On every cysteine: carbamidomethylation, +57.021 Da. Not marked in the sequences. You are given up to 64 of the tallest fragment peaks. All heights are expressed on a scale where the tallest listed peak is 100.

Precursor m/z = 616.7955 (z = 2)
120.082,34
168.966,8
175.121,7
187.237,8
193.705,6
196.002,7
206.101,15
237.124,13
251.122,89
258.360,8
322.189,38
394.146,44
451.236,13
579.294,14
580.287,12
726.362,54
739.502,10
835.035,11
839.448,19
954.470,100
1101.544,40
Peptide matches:
1. MFDLFQQ[Deamidated]FR	0.95
PTMs: deamidation on Q7; Formula: C58H81N13O15S; Error: +5.6 ppm; Bond coverage: 8 of 8
Explained peaks:
120.082,34 (immonium F)
168.966,8 (?)
175.121,7 (y1)
187.237,8 (?)
193.705,6 (?)
196.002,7 (?)
206.101,15 (?)
237.124,13 (?)
251.122,89 (a2)
258.360,8 (?)
322.189,38 (y2)
394.146,44 (b3)
451.236,13 (y3)
579.294,14 (y4)
580.287,12 (?)
726.362,54 (y5)
739.502,10 (?)
835.035,11 (?)
839.448,19 (y6)
954.470,100 (y7)
1101.544,40 (y8)

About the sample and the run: In terms of species, the sample is from Homo sapiens. The experiment used HCD for fragmentation.